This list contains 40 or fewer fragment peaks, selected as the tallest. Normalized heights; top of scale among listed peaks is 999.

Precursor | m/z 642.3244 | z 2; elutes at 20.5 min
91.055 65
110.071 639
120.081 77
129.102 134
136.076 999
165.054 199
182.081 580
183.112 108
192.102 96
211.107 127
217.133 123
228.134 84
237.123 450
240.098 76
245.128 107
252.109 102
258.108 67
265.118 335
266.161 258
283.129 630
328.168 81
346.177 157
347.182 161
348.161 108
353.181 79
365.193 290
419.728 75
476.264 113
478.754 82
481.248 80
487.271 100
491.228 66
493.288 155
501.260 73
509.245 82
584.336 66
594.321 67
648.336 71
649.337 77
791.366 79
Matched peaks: 182.081 = y1 +Y | 283.129 = y2 +T | 791.366 = y6 | 228.134 = b2 +LN | 365.193 = b3 +H | 493.288 = b4 +K | 419.728 = b7(2+) +PFT | 501.260 = b8(2+) +Y | 265.118 = y2-H2O | 211.107 = b2-NH3 | 347.182 = b3-H2O | 476.264 = b4-NH3 | 217.133 = int. PF-CO | 245.128 = int. PF | 252.109 = int. NH | 266.161 = int. HK | 346.177 = int. PFT | 110.071 = H immonium | 120.081 = F immonium | 136.076 = Y immonium
Proposed sequence: LNHKPFTYTY [99%]
Modified residues: none
Molecular formula: C62H86N14O16
Theoretical neutral mass: 1282.6346 Da
Share of listed intensity explained: 71%
Bond coverage: 6 of 9
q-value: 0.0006
From protein: Larval serum protein 1 beta chain (Lsp1beta, P11996)
Location: 565-574
Taxon: Drosophila melanogaster
Observed mass: 1282.634 Da
Specificity: one end was not made by the enzyme
Order not fixed by the main ion series: L1-N2, P5-T7

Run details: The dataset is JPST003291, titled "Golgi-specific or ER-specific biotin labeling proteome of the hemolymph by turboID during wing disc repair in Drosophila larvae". Organism(s): Drosophila melanogaster. Sample details: material: larval hemolymph; genotype: fat body Mgat2-V5-TurboID (Golgi-targeted); treatment: wing disc ablation. Enzymatic digestion was performed using trypsin. For these measurements the instrument was Q Exactive and fragmentation was done by HCD.